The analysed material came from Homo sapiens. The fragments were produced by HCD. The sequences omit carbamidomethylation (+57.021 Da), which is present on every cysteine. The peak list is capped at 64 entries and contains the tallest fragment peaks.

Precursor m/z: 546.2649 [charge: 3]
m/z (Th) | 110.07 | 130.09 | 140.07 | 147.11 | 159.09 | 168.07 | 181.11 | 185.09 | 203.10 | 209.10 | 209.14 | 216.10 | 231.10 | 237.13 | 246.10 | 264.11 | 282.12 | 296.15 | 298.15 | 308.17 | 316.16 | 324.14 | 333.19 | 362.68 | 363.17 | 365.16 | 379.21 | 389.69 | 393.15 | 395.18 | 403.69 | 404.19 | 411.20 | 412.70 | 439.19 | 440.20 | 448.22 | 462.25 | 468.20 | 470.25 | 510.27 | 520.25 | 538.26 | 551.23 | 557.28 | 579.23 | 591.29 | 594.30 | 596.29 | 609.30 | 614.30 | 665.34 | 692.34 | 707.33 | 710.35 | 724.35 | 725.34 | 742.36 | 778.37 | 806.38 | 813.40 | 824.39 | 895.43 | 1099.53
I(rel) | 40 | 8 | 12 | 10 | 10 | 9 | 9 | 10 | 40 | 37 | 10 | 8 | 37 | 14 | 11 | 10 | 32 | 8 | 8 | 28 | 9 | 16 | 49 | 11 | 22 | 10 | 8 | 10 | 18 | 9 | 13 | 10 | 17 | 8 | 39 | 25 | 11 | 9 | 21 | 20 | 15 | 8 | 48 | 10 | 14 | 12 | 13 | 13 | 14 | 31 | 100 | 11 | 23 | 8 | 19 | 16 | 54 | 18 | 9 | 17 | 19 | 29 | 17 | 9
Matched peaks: {"147.11": "y(1)", "333.19": "y(2)", "470.25": "y(3)", "557.28": "y(4)", "614.30": "y(5)", "742.36": "y(6)", "813.40": "y(7)", "1099.53": "y(10)", "231.10": "b(2)", "439.19": "b(4)", "538.26": "b(5)", "609.30": "b(6)", "710.35": "b(7)", "824.39": "b(8)", "412.70": "b(8)^2+", "895.43": "b(9)", "448.22": "b(9)^2+", "130.09": "y(1)-17", "316.16": "y(2)-17", "596.29": "y(5)-18", "724.35": "y(6)-18", "725.34": "y(6)-17", "362.68": "y(6)-18^2+", "363.17": "y(6)-17^2+", "520.25": "b(5)-18", "591.29": "b(6)-18", "296.15": "b(6)-18^2+", "692.34": "b(7)-18", "806.38": "b(8)-18", "403.69": "b(8)-18^2+", "203.10": "a(2)", "411.20": "a(4)", "510.27": "a(5)", "181.11": "internal AH-28", "209.10": "internal AH", "209.14": "internal HV-28", "216.10": "internal TN", "237.13": "internal HV", "264.11": "internal GSH-18", "282.12": "internal GSH", "308.17": "internal AHV", "324.14": "internal HW", "379.21": "internal AHVA", "468.20": "internal GSHW", "110.07": "Imm-H", "159.09": "Imm-W"}
ID: TEAHVATNAQGSHWK
P(correct): 0.99
Monoisotopic mass: 1635.7754 Da | Error: -1.5 ppm | Share of listed intensity explained: 83% | Backbone bonds with an ion: 12 of 14 | Protein: Thyroid hormone receptor beta (THRB, P10828) | Organism: Homo sapiens